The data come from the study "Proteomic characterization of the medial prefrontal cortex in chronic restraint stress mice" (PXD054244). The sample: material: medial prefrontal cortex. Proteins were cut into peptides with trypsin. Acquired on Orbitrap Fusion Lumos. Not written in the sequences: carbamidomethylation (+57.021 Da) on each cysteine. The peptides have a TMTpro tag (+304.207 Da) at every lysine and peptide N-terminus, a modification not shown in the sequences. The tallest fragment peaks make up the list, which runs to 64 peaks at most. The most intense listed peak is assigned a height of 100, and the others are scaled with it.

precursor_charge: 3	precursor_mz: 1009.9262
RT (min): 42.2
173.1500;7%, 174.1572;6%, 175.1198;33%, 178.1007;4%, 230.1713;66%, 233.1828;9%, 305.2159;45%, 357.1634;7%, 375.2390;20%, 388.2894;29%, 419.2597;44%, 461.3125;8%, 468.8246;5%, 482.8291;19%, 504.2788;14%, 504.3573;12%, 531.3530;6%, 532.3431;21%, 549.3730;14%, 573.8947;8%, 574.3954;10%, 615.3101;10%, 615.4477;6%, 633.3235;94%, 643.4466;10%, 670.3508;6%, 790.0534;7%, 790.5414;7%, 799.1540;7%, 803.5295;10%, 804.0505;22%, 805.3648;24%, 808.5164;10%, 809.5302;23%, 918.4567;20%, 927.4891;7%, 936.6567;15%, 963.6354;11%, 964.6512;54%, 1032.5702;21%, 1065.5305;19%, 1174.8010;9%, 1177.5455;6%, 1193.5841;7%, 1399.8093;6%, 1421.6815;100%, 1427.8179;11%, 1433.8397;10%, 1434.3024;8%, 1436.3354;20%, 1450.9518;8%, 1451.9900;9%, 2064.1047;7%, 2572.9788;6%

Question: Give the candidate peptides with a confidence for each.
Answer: NLKPIKPMQFLGDEETVR
Match probability: 99%

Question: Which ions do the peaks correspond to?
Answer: 175.1198: y1, 375.2390: y3, 504.2788: y4, 633.3235: y5, 805.3648: y7, 918.4567: y8, 1065.5305: y9, 1193.5841: y10, 1421.6815: y12, 927.4891: y13^2, 2064.1047: y15, 1032.5702: y15^2, 419.2597: b1, 532.3431: b2, 964.6512: b3, 482.8291: b3^2, 531.3530: b4^2, 1174.8010: b5, 804.0505: b6^2, 615.3101: y5-18, 504.3573: a2, 936.6567: a3, 357.1634: PMQ internal, 643.4466: LKP internal, 305.2159: cleaved tag

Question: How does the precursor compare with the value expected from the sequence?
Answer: Theoretical m/z = 1009.9209, thus error = +5.3 ppm.

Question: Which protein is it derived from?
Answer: Phosphoglycerate mutase 1 (Pgam1, Q9DBJ1), residues 223 to 240.

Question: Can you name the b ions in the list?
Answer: b1, b2, b3, b4, b5 and b6.

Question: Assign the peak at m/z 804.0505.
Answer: The peak at m/z 804.0505 belongs to b6^2, i.e. the first 6 residues (NLKPIK), charge 2+.